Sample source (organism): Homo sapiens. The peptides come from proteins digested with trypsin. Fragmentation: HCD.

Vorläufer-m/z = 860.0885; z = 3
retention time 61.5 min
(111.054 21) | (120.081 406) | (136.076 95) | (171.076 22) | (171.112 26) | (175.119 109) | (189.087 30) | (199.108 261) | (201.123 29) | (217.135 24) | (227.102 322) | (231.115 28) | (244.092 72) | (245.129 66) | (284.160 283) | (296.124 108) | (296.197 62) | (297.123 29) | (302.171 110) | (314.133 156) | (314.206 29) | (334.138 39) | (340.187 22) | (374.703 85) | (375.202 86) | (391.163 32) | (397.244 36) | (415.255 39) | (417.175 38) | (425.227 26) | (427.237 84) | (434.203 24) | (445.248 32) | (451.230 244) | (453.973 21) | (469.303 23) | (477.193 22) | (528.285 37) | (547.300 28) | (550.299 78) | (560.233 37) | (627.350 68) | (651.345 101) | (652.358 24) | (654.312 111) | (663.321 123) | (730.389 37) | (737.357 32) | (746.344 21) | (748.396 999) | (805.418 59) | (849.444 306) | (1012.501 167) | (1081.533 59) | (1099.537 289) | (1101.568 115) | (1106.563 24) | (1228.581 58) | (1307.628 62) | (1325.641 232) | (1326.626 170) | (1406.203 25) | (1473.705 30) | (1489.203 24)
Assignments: 748.396 -> y6; 120.081 -> immonium F; 227.102 -> internal PE; 849.444 -> y7; 1099.537 -> y9; 284.160 -> b3-H2O; 199.108 -> internal TP; 451.230 -> y3; 1325.641 -> y11; 1012.501 -> y8; 314.133 -> internal PES; 663.321 -> y11++; 654.312 -> y11-H2O++; 302.171 -> b3; 175.119 -> y1; 296.124 -> internal PES-H2O; 651.345 -> y5; 136.076 -> immonium Y; 374.703 -> y6++; 550.299 -> y4; 244.092 -> internal ADG; 627.350 -> b6-H2O; 245.129 -> internal LM; 296.197 -> internal SLL-H2O; 1307.628 -> y11-H2O; 1081.533 -> y9-H2O; 1228.581 -> y10; 334.138 -> internal FAD; 415.255 -> b4; 528.285 -> b5-H2O; 730.389 -> y6-H2O; 397.244 -> b4-H2O; 445.248 -> internal SLLM; 391.163 -> internal FADG; 189.087 -> b2; 314.206 -> internal SLL; 201.123 -> internal SL; 231.115 -> internal MV; 425.227 -> y7++; 171.112 -> internal TP-CO; 1106.563 -> b11; 217.135 -> internal LM-CO; 434.203 -> y3-NH3; 171.076 -> b2-H2O
Match: TSLLMVFADGAFPESYTPTVFER, 0.99
Modifications: none | Chemical formula: C119H176N26O36S | Calculated mass: 2577.2461 Da | Precursor error: -1.0 ppm | Species: Homo sapiens | Observed mass: 2577.244 Da